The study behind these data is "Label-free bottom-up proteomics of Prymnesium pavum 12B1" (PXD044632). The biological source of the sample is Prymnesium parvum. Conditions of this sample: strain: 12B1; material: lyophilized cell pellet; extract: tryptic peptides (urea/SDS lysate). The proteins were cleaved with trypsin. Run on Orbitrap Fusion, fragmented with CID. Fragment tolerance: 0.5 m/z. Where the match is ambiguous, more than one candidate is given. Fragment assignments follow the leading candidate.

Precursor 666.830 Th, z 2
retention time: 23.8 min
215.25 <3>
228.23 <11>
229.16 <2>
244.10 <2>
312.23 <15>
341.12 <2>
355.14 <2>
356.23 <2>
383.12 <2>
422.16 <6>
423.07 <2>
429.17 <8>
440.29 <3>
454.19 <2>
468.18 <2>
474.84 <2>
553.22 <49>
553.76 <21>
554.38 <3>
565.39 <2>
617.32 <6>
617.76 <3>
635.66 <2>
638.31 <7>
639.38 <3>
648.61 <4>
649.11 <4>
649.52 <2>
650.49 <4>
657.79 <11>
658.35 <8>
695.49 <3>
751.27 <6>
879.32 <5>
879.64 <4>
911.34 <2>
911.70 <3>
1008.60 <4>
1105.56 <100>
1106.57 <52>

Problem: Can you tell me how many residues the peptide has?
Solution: 11 residues.

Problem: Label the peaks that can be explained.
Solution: y3 (422.16), y5 (638.31), y6 (751.27), y7 (879.32), y7(2+) (440.29), y8 (1008.60), y9 (1105.56), y9(2+) (553.22), y10(2+) (617.32), b2 (228.23), b4 (454.19), b6 (695.49), b8 (911.70), b5-NH3 (565.39), parent-H2O(2+) (657.79), y3 M+1 (423.07), y5 M+1 (639.38), y9 M+1 (1106.57)

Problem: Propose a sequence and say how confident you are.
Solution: VKPEQLSESC[Carbamidomethyl]R
Estimated confidence: confident, 99%

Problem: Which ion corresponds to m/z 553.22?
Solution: Identity of m/z 553.22: y9(2+) - the last 9 residues (PEQLSESCR), charge 2+.

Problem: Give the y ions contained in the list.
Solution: y3, y5, y6, y7, y8, y9 and y10.